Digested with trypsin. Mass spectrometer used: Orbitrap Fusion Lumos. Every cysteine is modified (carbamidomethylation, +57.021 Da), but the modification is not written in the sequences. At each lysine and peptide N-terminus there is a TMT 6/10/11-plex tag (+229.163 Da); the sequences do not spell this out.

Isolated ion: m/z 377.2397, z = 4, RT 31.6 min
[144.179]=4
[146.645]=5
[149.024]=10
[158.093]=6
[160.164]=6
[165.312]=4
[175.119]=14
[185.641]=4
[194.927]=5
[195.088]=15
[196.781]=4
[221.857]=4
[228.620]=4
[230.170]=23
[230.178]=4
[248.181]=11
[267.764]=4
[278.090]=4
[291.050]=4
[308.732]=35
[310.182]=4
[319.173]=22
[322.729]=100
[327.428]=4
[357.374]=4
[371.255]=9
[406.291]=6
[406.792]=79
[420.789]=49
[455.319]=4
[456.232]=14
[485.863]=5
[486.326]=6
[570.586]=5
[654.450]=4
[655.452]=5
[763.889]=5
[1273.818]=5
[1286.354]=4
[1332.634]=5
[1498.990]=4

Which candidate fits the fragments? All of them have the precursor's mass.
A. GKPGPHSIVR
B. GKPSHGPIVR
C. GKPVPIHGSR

(C)
Compare the matched b and y ions: 3 for A, 3 for B and 7 for C.

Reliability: 99%
Fragment annotation:
| m/z | ion |
|---|---|
| 175.119 | y1 |
| 319.173 | y3 |
| 456.232 | y4 |
| 228.620 | y4^2 |
| 322.729 | b2^2 |
| 371.255 | b3^2 |
| 420.789 | b4^2 |
| 158.093 | y1-NH3 |
| 195.088 | internal-HG |
| 455.319 | internal-KP |
| 230.170 | cleaved tag |